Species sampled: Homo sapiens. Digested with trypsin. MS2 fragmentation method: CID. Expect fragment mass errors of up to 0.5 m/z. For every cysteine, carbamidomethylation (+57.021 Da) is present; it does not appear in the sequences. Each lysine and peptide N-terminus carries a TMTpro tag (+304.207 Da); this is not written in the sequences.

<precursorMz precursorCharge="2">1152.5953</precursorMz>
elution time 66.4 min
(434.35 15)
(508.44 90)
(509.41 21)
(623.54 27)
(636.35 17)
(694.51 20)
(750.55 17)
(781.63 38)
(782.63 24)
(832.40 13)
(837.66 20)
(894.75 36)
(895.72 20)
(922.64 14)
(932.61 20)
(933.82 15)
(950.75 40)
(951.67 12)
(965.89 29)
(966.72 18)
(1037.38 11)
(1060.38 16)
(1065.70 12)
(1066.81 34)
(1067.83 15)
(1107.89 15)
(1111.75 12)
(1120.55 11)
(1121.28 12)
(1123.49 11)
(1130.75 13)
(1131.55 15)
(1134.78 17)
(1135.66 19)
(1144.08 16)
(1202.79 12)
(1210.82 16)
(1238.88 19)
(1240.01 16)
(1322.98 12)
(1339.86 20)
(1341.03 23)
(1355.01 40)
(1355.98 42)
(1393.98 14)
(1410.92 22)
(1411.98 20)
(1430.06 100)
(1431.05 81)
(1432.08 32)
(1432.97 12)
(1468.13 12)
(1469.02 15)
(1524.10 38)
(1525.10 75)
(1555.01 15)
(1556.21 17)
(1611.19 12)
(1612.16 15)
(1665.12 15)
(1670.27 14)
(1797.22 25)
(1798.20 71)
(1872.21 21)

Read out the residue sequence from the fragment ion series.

Precursor: m/z 1152.5953; charge: 2+; neutral mass: 2303.176 Da.

Reading from the C-terminal end, the y series starts at water plus a proton (19.018):
y2 508.44: +489.42 = a gap that could be G + K(+304.21)
y3 623.54: +115.10 = D
y4 694.51: +70.97 = A
y5 781.63: +87.12 = S
y6 894.75: +113.12 = L/I
y7 965.89: +71.14 = A
y8 1066.81: +100.92 = T
y10 1355.01: +288.20 = a gap that could be C(+57.02) + Q
y11 1468.13: +113.12 = L/I
y12 1555.01: +86.88 = S
Spacing between the final y ion and MH+: 749.17 = residues left unassigned

Stepping through the b ions from the N-terminus, beginning from a proton (1.007):
b1 434.35: +433.34 = E with the terminal +304.21
b3 636.35: +202.00 = a gap that could be A + M, or D + S, or T + T
b4 750.55: +114.20 = N
b5 837.66: +87.11 = S
b6 950.75: +113.09 = L/I
b8 1238.88: +288.13 = a gap that could be C(+57.02) + Q
b9 1339.86: +100.98 = T
b10 1410.92: +71.06 = A
b11 1524.10: +113.18 = L/I
b12 1611.19: +87.09 = S
b ion 1797.22: +186.03 = a gap that could be W, or A + D, or E + G, or S + V
From: last b ion; to: whole peptide (MH+ - H2O); difference: 488.95 = a gap that could be G + K(+304.21)

That gives E[202.00 Da]NSL[288.13 Da]TALSAD[489.42 Da]; these steps do not settle the rest. I and L are not distinguished.

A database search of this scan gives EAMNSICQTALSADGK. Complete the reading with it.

AM weighs 202.078, for the gap of 202.00.
C(cam)Q weighs 288.089, for the gap of 288.13.
GK(tmtpro) weighs 489.324, for the gap of 489.42.
Its calculated mass is 2303.175 Da, and the precursor gives 2303.176.

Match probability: 0.99
Fragment matches:
b(1): 434.35
y(2): 508.44
y(2) iso1: 509.41
y(3): 623.54
b(3): 636.35
y(4): 694.51
b(4): 750.55
y(5): 781.63
y(5) iso1: 782.63
b(5): 837.66
y(6): 894.75
y(6) iso1: 895.72
a(6): 922.64
b(6)-H2O: 932.61
b(6): 950.75
b(6) iso1: 951.67
y(7): 965.89
y(7) iso1: 966.72
y(8): 1066.81
y(8) iso1: 1067.83
precursor-H2O^2: 1144.08
a(8): 1210.82
b(8): 1238.88
b(8) iso1: 1240.01
b(9)-NH3: 1322.98
b(9): 1339.86
y(10): 1355.01
y(10) iso1: 1355.98
b(10)-NH3: 1393.98
b(10): 1410.92
b(10) iso1: 1411.98
y(11): 1468.13
b(11): 1524.10
y(12): 1555.01
y(12) iso1: 1556.21
b(12): 1611.19
b(13)-NH3: 1665.12
b(14): 1797.22